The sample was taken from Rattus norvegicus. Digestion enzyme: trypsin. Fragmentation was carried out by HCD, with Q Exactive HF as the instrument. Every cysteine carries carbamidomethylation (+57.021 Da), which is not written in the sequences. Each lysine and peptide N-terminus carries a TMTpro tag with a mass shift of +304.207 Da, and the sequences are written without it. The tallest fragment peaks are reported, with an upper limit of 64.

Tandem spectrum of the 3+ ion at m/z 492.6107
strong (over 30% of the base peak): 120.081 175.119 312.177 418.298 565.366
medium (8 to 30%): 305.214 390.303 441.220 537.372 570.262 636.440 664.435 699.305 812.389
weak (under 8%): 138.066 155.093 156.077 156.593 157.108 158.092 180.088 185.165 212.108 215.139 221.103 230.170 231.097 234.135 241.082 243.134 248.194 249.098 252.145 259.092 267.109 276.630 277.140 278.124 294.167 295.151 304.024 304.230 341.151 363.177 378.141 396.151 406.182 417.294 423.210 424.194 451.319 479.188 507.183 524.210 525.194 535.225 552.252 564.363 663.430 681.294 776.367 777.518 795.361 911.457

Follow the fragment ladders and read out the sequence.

Converting the precursor at m/z 492.6107 (3+) to neutral mass gives 1474.810 Da.

y fragments, read from the C-terminus, starting with one water and one proton (19.018):
y1 175.119: +156.101 = R
y2 312.177: +137.058 = H
y3 441.220: +129.043 = E
y4 570.262: +129.042 = E
y5 699.305: +129.043 = E
y6 812.389: +113.084 = L/I
y7 911.457: +99.068 = V
Last y ion to whole peptide (MH+): 564.36 = a mass that would fit F + L/I, after taking off the terminal +304.21

b series, N-terminal residue first, counted from a proton (1.007):
b1 418.298: +417.291 = L/I with the terminal +304.21
b2 565.366: +147.068 = F
b3 664.435: +99.069 = V
b4 777.518: +113.083 = L/I

The peptide assignment is LFVLEEEHR, for which the calculated mass is 1474.810 Da. The masses do not tell L from I, so that choice is not read from the ladders.

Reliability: 0.99
Fragment ions: 120.081 (imm. F); 156.593 (y2(2+)); 157.108 (y1-H2O); 158.092 (y1-NH3); 175.119 (y1); 212.108 (y3-H2O(2+)); 215.139 (int LE-CO); 231.097 (int EE-CO); 241.082 (int EE-H2O); 243.134 (int LE); 249.098 (int EH-H2O); 259.092 (int EE); 267.109 (int EH); 276.630 (y4-H2O(2+)); 294.167 (y2-H2O); 295.151 (y2-NH3); 305.214 (intact tag); 312.177 (y2); 341.151 (y5-H2O(2+)); 378.141 (int EEH-H2O); 390.303 (a1); 396.151 (int EEH); 418.298 (b1); 423.210 (y3-H2O); 424.194 (y3-NH3); 441.220 (y3); 525.194 (int EEEH); 537.372 (a2); 552.252 (y4-H2O); 565.366 (b2); 570.262 (y4); 636.440 (a3); 664.435 (b3); 681.294 (y5-H2O); 699.305 (y5); 777.518 (b4); 795.361 (y6-NH3); 812.389 (y6); 911.457 (y7)